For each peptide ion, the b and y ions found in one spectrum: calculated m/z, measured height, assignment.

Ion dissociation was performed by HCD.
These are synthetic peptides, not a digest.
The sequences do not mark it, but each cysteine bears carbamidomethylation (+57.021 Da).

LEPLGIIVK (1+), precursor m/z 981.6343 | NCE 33
147.113 : 9 (y1)
243.134 : 13 (b2)
246.181 : 11 (y2)
340.187 : 10 (b3)
359.265 : 31 (y3)
453.271 : 4 (b4)
472.349 : 10 (y4)
510.292 : 44 (b5)
529.371 : 26 (y5)
623.376 : 71 (b6)
642.455 : 3 (y6)
736.460 : 30 (b7)
739.508 : 100 (y7)
835.529 : 12 (b8)
868.550 : 4 (y8)

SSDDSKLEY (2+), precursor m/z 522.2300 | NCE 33
175.071 : 73 (b2)
182.081 : 100 (y1)
290.098 : 9 (b3)
311.124 : 3 (y2)
405.125 : 16 (b4)
424.208 : 4 (y3)
478.714 : 2 (y8 2+)
492.157 : 10 (b5)
552.303 : 14 (y4)
620.252 : 10 (b6)
639.335 : 34 (y5)
733.336 : 20 (b7)
754.362 : 31 (y6)
862.379 : 25 (b8)
869.389 : 44 (y7)
956.421 : 10 (y8)

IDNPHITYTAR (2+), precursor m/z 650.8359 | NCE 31
175.119 : 12 (y1)
229.118 : 20 (b2)
246.156 : 2 (y2)
343.161 : 16 (b3)
347.204 : 5 (y3)
431.233 : 71 (y7 2+)
440.214 : 3 (b4)
479.759 : 100 (y8 2+)
510.267 : 11 (y4)
528.261 : 9 (b9 2+)
536.780 : 16 (y9 2+)
577.273 : 22 (b5)
594.294 : 31 (y10 2+)
611.315 : 79 (y5)
690.357 : 8 (b6)
724.399 : 83 (y6)
791.405 : 3 (b7)
861.458 : 35 (y7)
958.510 : 49 (y8)
1072.553 : 7 (y9)
1187.580 : 6 (y10)

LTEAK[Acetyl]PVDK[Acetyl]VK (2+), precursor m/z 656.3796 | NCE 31
147.113 : 2 (y1)
215.139 : 9 (b2)
344.182 : 4 (b3)
364.221 : 3 (y6 2+)
415.219 : 5 (b4)
416.287 : 5 (y3)
449.274 : 5 (y7 2+)
531.314 : 8 (y4)
585.324 : 2 (b5)
599.838 : 2 (y10 2+)
630.382 : 2 (y5)
727.435 : 100 (y6)
897.540 : 16 (y7)
968.578 : 15 (y8)
1097.620 : 12 (y9)
1198.668 : 2 (y10)

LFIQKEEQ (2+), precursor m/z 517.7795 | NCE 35
147.076 : 30 (y1)
261.160 : 88 (b2)
276.119 : 6 (y2)
533.257 : 100 (y4)
661.315 : 69 (y5)
759.440 : 6 (b6)
774.399 : 90 (y6)
921.468 : 28 (y7)

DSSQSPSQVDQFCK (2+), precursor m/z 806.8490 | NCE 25
147.113 : 5 (y1)
203.066 : 7 (b2)
290.098 : 3 (b3)
307.143 : 8 (y2)
418.157 : 9 (b4)
454.212 : 10 (y3)
505.189 : 33 (b5)
554.758 : 13 (y9 2+)
582.270 : 8 (y4)
598.274 : 9 (y10 2+)
662.304 : 8 (y11 2+)
689.274 : 2 (b7)
697.297 : 25 (y5)
705.820 : 12 (y12 2+)
749.336 : 2 (y13 2+)
796.366 : 12 (y6)
817.332 : 3 (b8)
916.401 : 7 (b9)
924.424 : 4 (y7)
1011.456 : 7 (y8)
1031.428 : 1 (b10)
1108.509 : 100 (y9)
1159.486 : 4 (b11)
1195.541 : 48 (y10)
1306.555 : 4 (b12)
1323.600 : 1 (y11)
1466.585 : 2 (b13)

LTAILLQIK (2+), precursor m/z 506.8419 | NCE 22
147.113 : 4 (y1)
215.139 : 55 (b2)
260.197 : 4 (y2)
286.176 : 12 (b3)
364.257 : 1 (y6 2+)
388.255 : 8 (y3)
399.260 : 18 (b4)
399.776 : 6 (y7 2+)
450.300 : 6 (y8 2+)
501.340 : 29 (y4)
512.344 : 9 (b5)
614.424 : 48 (y5)
625.428 : 3 (b6)
727.508 : 31 (y6)
753.487 : 1 (b7)
798.545 : 100 (y7)
866.571 : 2 (b8)
899.592 : 20 (y8)